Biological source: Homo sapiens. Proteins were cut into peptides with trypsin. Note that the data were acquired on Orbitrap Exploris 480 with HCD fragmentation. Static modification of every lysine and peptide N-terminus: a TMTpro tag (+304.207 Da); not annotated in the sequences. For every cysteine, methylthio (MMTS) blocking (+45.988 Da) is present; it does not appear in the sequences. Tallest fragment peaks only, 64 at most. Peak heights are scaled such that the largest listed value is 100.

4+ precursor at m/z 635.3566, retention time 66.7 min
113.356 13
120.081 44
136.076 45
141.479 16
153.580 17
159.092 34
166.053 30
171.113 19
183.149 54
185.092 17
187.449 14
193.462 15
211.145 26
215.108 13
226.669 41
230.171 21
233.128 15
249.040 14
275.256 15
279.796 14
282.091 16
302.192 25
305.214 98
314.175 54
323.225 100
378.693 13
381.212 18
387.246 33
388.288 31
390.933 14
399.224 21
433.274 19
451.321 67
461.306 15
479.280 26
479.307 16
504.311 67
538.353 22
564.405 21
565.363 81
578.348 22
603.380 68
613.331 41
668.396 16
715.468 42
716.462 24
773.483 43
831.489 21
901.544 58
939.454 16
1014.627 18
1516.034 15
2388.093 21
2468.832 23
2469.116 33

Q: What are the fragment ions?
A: 305.214 (whole tag); 399.224 (internal PIST); 433.274 (b1); 451.321 (y1); 504.311 (b2); 565.363 (y2); 603.380 (b3); 716.462 (b4); 773.483 (b5); 901.544 (b7); 1014.627 (b8)

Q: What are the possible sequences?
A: QAVLGAGLPISTPCTTINK [99%]

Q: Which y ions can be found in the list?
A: y1 and y2.

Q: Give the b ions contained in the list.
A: b1, b2, b3, b4, b5, b7 and b8.

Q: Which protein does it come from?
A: Acetyl-CoA acetyltransferase, mitochondrial (ACAT1, P24752), residues 106 to 124.

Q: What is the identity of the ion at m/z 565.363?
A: m/z 565.363, ion y2, the last 2 residues (NK), charge 1+.